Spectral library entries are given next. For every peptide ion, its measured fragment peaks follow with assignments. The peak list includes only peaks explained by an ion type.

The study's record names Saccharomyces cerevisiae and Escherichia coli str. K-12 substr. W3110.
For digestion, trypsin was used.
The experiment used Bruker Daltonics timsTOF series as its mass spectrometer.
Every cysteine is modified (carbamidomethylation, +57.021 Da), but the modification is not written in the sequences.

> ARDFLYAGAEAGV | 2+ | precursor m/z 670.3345
(419.22) 6 = b7^2
(574.28) 12 = y7
(575.33) 10 = a5
(603.32) 21 = b5
(737.35) 9 = y8
(738.39) 10 = a6
(766.39) 62 = b6
(809.43) 14 = a7
(837.43) 40 = b7
(866.45) 19 = a8
(894.44) 100 = b8
(937.48) 16 = a9
(965.48) 73 = b9
(1066.52) 9 = a10
(1094.52) 99 = b10
(1137.56) 10 = a11
(1165.56) 42 = b11
(1222.58) 25 = b12
How sure: almost certain

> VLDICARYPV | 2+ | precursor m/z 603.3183
(328.18) 9 = b3
(605.34) 22 = y5
(765.37) 62 = y6
(828.43) 8 = b7
(878.45) 12 = y7
(976.45) 16 = y8-NH3
(993.48) 100 = y8
(1106.55) 16 = y9
How sure: almost certain

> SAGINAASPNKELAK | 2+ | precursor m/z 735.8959
(562.81) 3 = y11-H2O^2
(582.32) 8 = int(PNKEL)
(627.32) 3 = b13^2
(628.35) 3 = y12^2
(653.36) 4 = int(PNKELA)
(656.87) 9 = y13^2
(702.41) 3 = y6
(781.46) 3 = y7-H2O
(799.46) 17 = y7
(886.50) 9 = y8
(957.53) 36 = y9
(1142.62) 17 = y11
(1470.79) 100 = parent
How sure: almost certain